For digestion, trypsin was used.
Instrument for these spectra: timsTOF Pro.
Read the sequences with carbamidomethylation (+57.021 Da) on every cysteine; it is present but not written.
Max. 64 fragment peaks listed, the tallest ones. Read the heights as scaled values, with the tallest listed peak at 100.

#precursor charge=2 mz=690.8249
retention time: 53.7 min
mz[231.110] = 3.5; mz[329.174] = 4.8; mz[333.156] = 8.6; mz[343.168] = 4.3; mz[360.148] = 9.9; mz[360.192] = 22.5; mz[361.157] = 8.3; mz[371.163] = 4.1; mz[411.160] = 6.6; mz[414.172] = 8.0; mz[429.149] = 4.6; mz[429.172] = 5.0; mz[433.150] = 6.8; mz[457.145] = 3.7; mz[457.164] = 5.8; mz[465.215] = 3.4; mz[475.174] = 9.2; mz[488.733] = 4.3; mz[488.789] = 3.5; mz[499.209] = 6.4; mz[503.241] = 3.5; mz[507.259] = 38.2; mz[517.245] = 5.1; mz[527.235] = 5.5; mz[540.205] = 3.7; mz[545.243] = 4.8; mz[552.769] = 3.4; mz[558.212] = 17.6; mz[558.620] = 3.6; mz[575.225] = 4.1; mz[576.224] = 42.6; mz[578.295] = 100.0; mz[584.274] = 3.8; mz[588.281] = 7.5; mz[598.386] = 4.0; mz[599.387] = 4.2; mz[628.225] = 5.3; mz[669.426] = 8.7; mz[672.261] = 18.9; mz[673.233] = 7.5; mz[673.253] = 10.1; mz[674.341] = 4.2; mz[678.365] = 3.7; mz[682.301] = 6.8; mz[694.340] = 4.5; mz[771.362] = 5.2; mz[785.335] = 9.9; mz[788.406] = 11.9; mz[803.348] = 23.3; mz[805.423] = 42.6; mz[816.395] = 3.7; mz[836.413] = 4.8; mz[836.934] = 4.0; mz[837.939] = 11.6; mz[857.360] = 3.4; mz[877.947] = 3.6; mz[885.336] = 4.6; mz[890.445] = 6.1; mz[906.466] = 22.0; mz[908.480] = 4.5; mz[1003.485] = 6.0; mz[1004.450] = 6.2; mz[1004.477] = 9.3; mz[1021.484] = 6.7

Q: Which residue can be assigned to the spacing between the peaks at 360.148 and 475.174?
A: They sit 115.026 apart, and that matches aspartate (D) (residue mass 115.027).

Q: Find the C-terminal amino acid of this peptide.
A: That is arginine (R).

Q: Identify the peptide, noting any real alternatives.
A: [Gln->pyro-Glu]-QFTDTNLAFNAR
Assignment confidence: almost certain

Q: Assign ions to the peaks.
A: 360.19 [y3+], 507.26 [y4+], 578.30 [y5+], 805.42 [y7+], 906.47 [y8+], 1021.48 [y9+], 360.15 [b3+], 475.17 [b4+], 576.22 [b5+], 803.35 [b7+], 343.17 [y3-NH3+], 674.34 [y6-NH3+], 788.41 [y7-NH3+], 1003.49 [y9-H2O+], 1004.48 [y9-NH3+], 552.77 [y10-H2O++], 457.16 [b4-H2O+], 558.21 [b5-H2O+], 672.26 [b6-H2O+], 673.23 [b6-NH3+], 785.34 [b7-H2O+], 857.36 [b8-NH3+], 231.11 [a2+], 682.30 [prec-NH3++], 329.17 [int TNL]